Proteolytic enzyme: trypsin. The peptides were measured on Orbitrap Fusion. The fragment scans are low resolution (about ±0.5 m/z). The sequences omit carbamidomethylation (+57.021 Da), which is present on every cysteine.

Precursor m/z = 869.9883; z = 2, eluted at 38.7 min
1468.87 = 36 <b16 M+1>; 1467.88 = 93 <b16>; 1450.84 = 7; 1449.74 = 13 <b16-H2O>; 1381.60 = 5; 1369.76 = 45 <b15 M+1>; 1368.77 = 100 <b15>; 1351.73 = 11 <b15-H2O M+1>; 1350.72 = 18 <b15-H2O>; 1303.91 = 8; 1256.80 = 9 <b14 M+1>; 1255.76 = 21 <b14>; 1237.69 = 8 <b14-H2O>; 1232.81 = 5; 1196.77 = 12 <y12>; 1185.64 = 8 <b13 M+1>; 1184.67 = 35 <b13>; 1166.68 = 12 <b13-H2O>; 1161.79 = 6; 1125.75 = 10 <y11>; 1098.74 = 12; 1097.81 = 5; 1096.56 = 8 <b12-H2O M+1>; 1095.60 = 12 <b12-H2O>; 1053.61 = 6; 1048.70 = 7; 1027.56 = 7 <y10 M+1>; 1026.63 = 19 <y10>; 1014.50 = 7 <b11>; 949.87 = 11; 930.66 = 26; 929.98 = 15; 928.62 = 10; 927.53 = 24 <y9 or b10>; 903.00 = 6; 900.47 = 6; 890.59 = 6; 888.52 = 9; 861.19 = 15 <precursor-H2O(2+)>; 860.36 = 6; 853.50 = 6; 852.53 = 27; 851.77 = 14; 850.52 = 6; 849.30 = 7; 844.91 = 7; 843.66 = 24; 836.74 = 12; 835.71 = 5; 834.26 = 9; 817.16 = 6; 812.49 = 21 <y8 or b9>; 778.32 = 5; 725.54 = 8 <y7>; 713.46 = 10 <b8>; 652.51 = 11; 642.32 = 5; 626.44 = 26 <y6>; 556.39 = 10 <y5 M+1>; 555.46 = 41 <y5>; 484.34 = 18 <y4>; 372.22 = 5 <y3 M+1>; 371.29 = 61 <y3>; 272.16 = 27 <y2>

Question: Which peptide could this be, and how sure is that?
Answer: SGAIDVAVVDSVAALVPR
Reliability: 0.99
Runners-up: n/a

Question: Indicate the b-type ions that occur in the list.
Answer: b8, b11, b13, b14, b15 and b16.

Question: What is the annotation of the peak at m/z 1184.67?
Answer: The peak at m/z 1184.67 is assigned to b13, which represents the first 13 residues (SGAIDVAVVDSVA), charge 1+.